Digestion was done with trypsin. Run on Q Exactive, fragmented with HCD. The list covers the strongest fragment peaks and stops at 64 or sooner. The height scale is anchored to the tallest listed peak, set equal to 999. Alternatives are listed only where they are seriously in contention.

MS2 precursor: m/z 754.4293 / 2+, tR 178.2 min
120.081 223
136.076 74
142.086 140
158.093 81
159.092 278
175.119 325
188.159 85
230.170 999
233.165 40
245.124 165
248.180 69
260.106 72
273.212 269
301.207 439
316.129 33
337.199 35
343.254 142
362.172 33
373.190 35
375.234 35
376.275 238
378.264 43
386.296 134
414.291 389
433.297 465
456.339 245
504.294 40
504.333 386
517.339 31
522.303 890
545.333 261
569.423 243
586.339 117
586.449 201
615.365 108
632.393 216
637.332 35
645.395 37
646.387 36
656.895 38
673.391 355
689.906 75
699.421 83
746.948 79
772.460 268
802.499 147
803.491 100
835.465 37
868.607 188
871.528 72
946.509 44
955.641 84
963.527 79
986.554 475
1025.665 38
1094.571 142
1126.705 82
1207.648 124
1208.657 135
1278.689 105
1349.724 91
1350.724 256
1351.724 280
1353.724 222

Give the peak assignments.
175.119 y1, 375.234 y3, 522.303 y4, 637.332 y5, 835.465 y7, 963.527 y8, 1094.571 y9, 1207.648 y10, 301.207 b1, 414.291 b2, 545.333 b3, 673.391 b4, 772.460 b5, 871.528 b6, 986.554 b7, 158.093 y1-NH3, 245.124 y2-NH3, 504.294 y4-H2O, 273.212 a1, 386.296 a2, 517.339 a3, 645.395 a4, 260.106 int. MQ, 362.172 int. VDF, 373.190 int. LMQ, 120.081 imm. F, 230.170 intact tag, 1208.657 y10 isotope

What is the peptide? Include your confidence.
[TMT6plex]-ALMQVVDFLSR (99%)

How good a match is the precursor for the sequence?
Against the calculated m/z of 754.4288, the error is +0.6 ppm.